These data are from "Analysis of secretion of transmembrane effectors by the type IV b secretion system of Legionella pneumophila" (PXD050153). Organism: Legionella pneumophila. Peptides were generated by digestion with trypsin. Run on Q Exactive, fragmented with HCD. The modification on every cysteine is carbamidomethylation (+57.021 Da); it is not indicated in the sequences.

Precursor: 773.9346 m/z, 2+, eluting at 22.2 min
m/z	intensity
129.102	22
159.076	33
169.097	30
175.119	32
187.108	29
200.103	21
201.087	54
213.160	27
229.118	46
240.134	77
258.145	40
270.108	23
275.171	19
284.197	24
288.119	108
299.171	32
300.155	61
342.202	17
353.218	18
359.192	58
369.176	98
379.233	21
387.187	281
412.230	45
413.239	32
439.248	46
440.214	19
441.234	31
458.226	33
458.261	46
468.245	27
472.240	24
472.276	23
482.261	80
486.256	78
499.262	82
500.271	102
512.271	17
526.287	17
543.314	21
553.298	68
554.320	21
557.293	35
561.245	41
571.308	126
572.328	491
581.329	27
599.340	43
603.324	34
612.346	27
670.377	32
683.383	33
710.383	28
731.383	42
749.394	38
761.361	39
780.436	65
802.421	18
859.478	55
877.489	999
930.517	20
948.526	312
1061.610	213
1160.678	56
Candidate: VSAEVLAPPAISHQK
Est. probability: 0.60
Competing matches: VSAEVLAPPALSHQK - 0.35
I/L variants: identical fragment masses.
Neutral mass: 1545.855 Da
Identified fragments (first sequence): {"y8": 877.49, "y11-NH3++": 572.33, "y9": 948.53, "b4": 387.19, "y10": 1061.61, "int. SAE": 288.12, "b4-H2O": 369.18, "y4": 499.26, "b5": 486.26, "b3-H2O": 240.13, "y7": 780.44, "int. AEV": 300.16, "a4": 359.19, "y11": 1160.68, "y8-H2O": 859.48, "int. AE": 201.09, "y8++": 439.25, "int. EV": 229.12, "a5": 458.26, "y3": 412.23, "b6": 599.34, "b3": 258.15, "int. PPAISH": 603.32, "y6": 683.38, "int. SA": 159.08, "b7": 670.38, "int. AEVL": 413.24, "b2-H2O": 169.10, "b2": 187.11, "b6-H2O": 581.33, "y5": 612.35, "int. VL": 213.16, "b5-H2O": 468.25, "int. VLA": 284.20, "int. SAE-H2O": 270.11, "y1-H2O": 129.10, "int. LAPP": 379.23, "y9-H2O": 930.52, "y2": 275.17, "int. EVL": 342.20}